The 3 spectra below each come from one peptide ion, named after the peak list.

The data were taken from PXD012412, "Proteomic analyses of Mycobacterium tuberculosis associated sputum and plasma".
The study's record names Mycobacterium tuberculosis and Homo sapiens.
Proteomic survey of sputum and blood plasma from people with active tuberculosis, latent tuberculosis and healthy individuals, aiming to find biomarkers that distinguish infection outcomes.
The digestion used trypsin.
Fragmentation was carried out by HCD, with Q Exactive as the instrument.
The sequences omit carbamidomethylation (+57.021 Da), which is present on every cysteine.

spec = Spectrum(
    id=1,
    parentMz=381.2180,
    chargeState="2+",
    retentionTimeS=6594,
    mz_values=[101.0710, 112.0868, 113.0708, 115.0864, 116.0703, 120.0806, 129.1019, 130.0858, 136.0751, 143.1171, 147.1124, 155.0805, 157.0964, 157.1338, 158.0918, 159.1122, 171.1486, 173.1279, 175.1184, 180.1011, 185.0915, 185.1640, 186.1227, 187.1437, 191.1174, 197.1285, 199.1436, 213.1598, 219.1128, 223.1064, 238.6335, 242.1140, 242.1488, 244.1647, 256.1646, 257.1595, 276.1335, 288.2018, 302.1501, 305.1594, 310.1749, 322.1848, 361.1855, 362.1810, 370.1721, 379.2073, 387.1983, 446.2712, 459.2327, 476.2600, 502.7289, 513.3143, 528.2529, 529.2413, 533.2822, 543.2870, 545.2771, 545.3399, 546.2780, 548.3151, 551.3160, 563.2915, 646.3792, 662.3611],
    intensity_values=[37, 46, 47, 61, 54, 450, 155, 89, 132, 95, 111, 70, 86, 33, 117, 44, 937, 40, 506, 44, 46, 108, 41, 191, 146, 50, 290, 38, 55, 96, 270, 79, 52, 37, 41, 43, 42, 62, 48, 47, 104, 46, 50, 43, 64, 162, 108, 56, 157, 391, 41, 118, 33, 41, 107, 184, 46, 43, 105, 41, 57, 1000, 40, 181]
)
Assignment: VVSPGFR
Match confidence: 0.99
Competing matches: nothing close
Mods: none | Chemical formula: C35H56N10O9 | Calculated mass: 760.4232 Da | Mass error: -2.3 ppm | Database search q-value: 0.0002
What each peak is:
112.09 → Imm-R-NH3
120.08 → Imm-F
155.08 → internal-PG
157.10 → internal-SP-CO
158.09 → y1-NH3+
171.15 → a2+
175.12 → y1+
185.09 → internal-SP
199.14 → b2+
238.63 → y4++
242.11 → internal-SPG
302.15 → internal-PGF
305.16 → y2-NH3+
322.18 → y2+
362.18 → y3-NH3+
379.21 → y3+
459.23 → y4-NH3+
476.26 → y4+
545.28 → y5-H2O+
563.29 → y5+
662.36 → y6+

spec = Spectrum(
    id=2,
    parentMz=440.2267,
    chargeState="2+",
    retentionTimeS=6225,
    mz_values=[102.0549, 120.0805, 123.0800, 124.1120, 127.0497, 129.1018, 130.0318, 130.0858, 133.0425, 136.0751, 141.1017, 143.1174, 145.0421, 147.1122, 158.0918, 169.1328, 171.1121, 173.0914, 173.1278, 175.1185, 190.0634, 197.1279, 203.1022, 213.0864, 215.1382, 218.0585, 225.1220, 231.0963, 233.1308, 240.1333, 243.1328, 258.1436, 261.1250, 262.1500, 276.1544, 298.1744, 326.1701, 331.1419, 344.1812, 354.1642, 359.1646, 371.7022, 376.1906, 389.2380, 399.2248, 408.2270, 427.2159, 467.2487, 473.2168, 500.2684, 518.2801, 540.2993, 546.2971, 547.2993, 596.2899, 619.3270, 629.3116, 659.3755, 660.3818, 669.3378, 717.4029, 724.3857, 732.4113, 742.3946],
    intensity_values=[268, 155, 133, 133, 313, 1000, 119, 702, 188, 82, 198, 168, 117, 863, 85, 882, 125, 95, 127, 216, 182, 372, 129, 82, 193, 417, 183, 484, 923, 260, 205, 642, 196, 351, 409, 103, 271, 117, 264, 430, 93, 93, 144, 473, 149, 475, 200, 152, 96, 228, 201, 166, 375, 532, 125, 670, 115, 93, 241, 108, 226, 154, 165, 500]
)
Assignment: M[Oxidation]LTELEK
Match confidence: 0.99
Competing matches: nothing close
Mods: oxidation on M1 | Chemical formula: C37H66N8O14S | Calculated mass: 878.4419 Da | Mass error: -3.5 ppm | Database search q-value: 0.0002
What each peak is:
102.05 → Imm-E
129.10 → y1-H2O+
130.09 → y1-NH3+
147.11 → y1+
197.13 → b2-CH4SO+
233.13 → a2+
258.14 → y2-H2O+
261.13 → b2+
276.15 → y2+
298.17 → b3-CH4SO+
326.17 → internal-LTE-H2O
344.18 → internal-LTE
389.24 → y3+
408.23 → precursor-CH4SO++
427.22 → b4-CH4SO+
500.27 → y4-H2O+
518.28 → y4+
540.30 → b5-CH4SO+
619.33 → y5+
732.41 → y6+

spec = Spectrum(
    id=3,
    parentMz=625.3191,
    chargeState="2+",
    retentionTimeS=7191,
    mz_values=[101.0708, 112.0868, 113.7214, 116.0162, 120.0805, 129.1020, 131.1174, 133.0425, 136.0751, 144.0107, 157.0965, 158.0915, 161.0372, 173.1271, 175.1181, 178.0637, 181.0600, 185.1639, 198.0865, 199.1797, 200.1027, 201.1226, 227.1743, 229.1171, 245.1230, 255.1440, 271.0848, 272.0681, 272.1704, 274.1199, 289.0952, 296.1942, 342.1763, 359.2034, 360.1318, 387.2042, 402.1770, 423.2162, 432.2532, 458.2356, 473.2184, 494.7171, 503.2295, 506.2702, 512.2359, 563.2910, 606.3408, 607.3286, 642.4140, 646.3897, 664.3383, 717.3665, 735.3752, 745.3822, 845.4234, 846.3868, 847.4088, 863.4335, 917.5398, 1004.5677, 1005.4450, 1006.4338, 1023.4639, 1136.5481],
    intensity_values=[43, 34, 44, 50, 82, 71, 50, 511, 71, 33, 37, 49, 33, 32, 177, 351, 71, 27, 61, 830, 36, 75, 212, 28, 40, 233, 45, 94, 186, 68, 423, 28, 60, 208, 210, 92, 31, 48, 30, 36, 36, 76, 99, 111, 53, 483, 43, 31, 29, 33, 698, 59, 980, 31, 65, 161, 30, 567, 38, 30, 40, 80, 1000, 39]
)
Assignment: LICQATGFSPR
Match confidence: 0.99
Competing matches: nothing close
Mods: only the fixed ones | Chemical formula: C54H88N16O16S | Calculated mass: 1248.6285 Da | Mass error: -3.9 ppm | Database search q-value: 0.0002
What each peak is:
101.07 → Imm-Q
112.09 → Imm-R-NH3
120.08 → Imm-F
133.04 → Imm-C(cam)
158.09 → y1-NH3+
175.12 → y1+
199.18 → a2+
200.10 → internal-QA
227.17 → b2+
255.14 → y2-NH3+
272.17 → y2+
274.12 → internal-IC
289.10 → internal-CQ
342.18 → y3-NH3+
359.20 → y3+
360.13 → internal-CQA
387.20 → b3+
402.18 → internal-ICQ
423.22 → y8-H2O++
473.22 → internal-ICQA
503.23 → y9-H2O++
506.27 → y4+
512.24 → y9++
563.29 → y5+
664.34 → y6+
717.37 → y7-H2O+
735.38 → y7+
845.42 → y8-H2O+
863.43 → y8+
1005.45 → y9-H2O+
1006.43 → y9-NH3+
1023.46 → y9+
1136.55 → y10+